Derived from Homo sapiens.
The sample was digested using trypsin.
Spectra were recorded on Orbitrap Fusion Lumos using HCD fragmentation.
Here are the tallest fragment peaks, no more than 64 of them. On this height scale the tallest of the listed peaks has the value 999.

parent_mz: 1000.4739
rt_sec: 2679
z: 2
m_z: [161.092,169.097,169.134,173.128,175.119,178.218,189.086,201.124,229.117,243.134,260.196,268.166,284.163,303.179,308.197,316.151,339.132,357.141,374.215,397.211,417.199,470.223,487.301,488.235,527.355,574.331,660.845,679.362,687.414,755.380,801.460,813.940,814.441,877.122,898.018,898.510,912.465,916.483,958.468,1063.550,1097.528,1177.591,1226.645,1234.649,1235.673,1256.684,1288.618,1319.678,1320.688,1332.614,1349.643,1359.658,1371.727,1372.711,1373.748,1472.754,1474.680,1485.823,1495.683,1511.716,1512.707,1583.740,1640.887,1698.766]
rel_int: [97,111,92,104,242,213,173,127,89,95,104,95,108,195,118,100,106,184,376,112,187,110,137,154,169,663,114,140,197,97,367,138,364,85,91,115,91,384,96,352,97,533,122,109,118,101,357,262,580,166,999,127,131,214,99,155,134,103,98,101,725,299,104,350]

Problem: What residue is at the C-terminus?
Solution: Arginine, i.e. R.

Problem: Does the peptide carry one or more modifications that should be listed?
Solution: Yes, it has carbamidomethylation on D7.

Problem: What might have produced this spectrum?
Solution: {"TSIDAYD(cam)NFDNISLAQR": "strong"}

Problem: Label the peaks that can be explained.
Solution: 1349.64 is y11, 1512.71 is y12, 574.33 is y5, 1177.59 is y10, 916.48 is y8, 374.22 is y3, 801.46 is y7, 1063.55 is y9, 1698.77 is y14, 1583.74 is y13, 175.12 is y1, 687.41 is y6, 303.18 is y2, 417.20 is b4, 189.09 is b2, 1332.61 is y11-NH3, 488.24 is b5, 487.30 is y4, 201.12 is internal-SI, 470.22 is b5-H2O, 284.16 is b3-H2O, 173.13 is internal-SI-CO, 316.15 is internal-SID, 1495.68 is y12-NH3, 161.09 is a2, 229.12 is internal-ID

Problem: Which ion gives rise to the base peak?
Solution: Ion: y11. m/z: 1349.643. Corresponds to the last 11 residues (DNFDNISLAQR), charge 1+.

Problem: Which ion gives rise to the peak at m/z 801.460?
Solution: m/z 801.460 represents y7, namely the last 7 residues (NISLAQR), charge 1+.

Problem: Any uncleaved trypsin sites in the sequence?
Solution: No missed sites.

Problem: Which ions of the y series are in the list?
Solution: y1, y2, y3, y4, y5, y6, y7, y8, y9, y10, y11, y12, y13 and y14.